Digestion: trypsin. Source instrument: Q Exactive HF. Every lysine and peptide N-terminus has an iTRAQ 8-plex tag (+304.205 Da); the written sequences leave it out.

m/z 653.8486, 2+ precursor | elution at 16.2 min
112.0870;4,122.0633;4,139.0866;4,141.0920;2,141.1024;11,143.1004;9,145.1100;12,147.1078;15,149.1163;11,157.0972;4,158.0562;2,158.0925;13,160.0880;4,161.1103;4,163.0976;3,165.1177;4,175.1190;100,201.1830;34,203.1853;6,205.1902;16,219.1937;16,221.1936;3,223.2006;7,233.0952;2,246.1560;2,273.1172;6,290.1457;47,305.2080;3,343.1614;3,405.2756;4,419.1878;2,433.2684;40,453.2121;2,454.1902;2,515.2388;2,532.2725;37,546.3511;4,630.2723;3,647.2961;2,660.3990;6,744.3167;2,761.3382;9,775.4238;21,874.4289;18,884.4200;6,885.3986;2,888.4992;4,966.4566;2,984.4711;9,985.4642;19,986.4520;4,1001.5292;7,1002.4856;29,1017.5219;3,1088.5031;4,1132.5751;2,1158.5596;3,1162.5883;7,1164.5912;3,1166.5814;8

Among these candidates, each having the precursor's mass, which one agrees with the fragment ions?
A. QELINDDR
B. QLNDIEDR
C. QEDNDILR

Best fit: B

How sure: 0.99
Peaks accounted for:
immonium R-NH3 112.0870
y1-NH3+ 158.0925
y1+ 175.1190
y2-NH3+ 273.1172
y2+ 290.1457
internal LND 343.1614
a1+ 405.2756
y3+ 419.1878
b1+ 433.2684
y4-NH3+ 515.2388
y4+ 532.2725
b2+ 546.3511
y5-NH3+ 630.2723
y5+ 647.2961
b3+ 660.3990
y6-NH3+ 744.3167
y6+ 761.3382
b4+ 775.4238
y7+ 874.4289
b5+ 888.4992
b7+ 1132.5751